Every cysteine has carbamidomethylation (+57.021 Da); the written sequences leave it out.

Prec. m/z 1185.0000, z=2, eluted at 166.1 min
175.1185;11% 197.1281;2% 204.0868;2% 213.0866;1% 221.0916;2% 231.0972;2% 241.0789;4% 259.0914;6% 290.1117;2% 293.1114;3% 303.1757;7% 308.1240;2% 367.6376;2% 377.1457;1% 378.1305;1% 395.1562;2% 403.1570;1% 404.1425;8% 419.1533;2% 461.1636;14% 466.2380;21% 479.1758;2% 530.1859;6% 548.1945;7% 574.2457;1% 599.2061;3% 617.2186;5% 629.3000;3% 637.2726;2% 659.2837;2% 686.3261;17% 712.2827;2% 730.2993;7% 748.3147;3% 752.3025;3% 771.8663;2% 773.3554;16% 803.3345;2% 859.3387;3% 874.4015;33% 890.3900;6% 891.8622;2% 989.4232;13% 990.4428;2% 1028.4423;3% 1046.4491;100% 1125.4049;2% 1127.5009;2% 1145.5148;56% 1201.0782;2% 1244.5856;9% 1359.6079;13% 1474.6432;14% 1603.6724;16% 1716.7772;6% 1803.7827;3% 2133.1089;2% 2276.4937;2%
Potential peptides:
- EEYGSSLEDDVVGDTSGYYQR (99%)
Formula: C100H145N25O42
Monoisotopic mass: 2367.9979 Da
Protein: Annexin A5 (ANXA5, P08758)
Protein positions: 131-151
Species: Homo sapiens
Measured neutral mass: 2367.985 Da
Ion assignments: y9 = 1046.4491, y10 = 1145.5148, y7 = 874.4015, y3 = 466.2380, y5 = 686.3261, y6 = 773.3554, y14 = 1603.6724, b4-18 = 461.1636, y13 = 1474.6432, y8 = 989.4232, y12 = 1359.6079, y1 = 175.1185, y11 = 1244.5856, b3-18 = 404.1425, b5-18 = 548.1945, y2 = 303.1757, b2 = 259.0914, y15 = 1716.7772, b2-18 = 241.0789, b7-18 = 748.3147, y9-18 = 1028.4423, internal EY = 293.1114, y16 = 1803.7827, y4 = 629.3000, a2 = 231.0972, y10-18 = 1127.5009, b10 = 1125.4049, b4 = 479.1758, internal YGSS = 395.1562, internal YG = 221.0916, internal YGS = 308.1240, internal YGS-18 = 290.1117

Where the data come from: The analysed material came from Homo sapiens. Sample conditions: material: glioblastoma cell line cells. Fragmentation type: HCD.